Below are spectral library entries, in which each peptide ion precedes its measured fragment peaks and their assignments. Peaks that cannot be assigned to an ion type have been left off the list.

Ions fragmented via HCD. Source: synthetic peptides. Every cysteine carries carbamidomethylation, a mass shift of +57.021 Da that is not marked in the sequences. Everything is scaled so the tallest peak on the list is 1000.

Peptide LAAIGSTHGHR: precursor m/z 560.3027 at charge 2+
(110.071 261) immonium H | (157.133 414) a2 | (175.118 147) y1 | (185.127 631) b2 |
(256.165 490) b3 | (369.198 157) y3 | (376.182 136) y7(2+) | (432.724 215) y8(2+) |
(506.251 129) y4 | (694.338 196) y6 | (751.358 1000) y7 | (864.440 246) y8 |
(935.470 319) y9
Confidence: confident

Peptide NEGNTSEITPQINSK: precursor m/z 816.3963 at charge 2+
(102.054 84) immonium E | (129.102 124) y1-H2O | (147.113 155) y1 | (171.076 134) TS-H2O internal |
(189.086 108) TS internal | (199.071 186) SE-H2O internal | (216.097 411) a2 | (217.082 137) SE internal |
(226.080 172) b2-H2O | (226.118 447) PQ internal | (227.065 107) b2-NH3 | (234.144 165) y2 |
(244.092 429) b2 | (283.103 88) b3-H2O | (284.086 68) b3-NH3 | (301.113 148) b3 |
(327.167 79) TPQ internal | (331.161 86) y3-NH3 | (339.201 247) PQI internal | (348.187 446) y3 |
(453.244 140) PQIN internal | (461.271 311) y4 | (589.333 85) y5 | (668.375 82) y6-H2O |
(669.358 130) y6-NH3 | (686.382 1000) y6 | (787.431 367) y7 | (900.510 106) y8 |
(1116.581 73) y10
Confidence: confident

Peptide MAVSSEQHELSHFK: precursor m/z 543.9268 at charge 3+
(110.071 435) immonium H | (120.081 191) immonium F | (129.102 219) y1-H2O | (130.085 123) y1-NH3 |
(143.118 244) AV-CO internal | (147.113 244) y1 | (171.112 129) AV internal | (175.090 1000) a2 |
(187.108 72) VS internal | (203.084 662) b2 | (285.134 83) HF internal | (294.180 456) y2 |
(302.154 73) b3 | (431.241 150) y3 | (449.227 130) y7(2+) | (504.747 169) y8-NH3(2+) |
(621.297 159) y10(2+) | (631.355 198) y5 | (655.809 88) y11-H2O(2+) | (664.814 458) y11(2+) |
(714.348 188) y12(2+) | (749.864 108) y13(2+) | (760.398 222) y6 | (897.456 298) y7 |
(1008.484 81) y8-NH3 | (1328.620 77) y11
Confidence: confident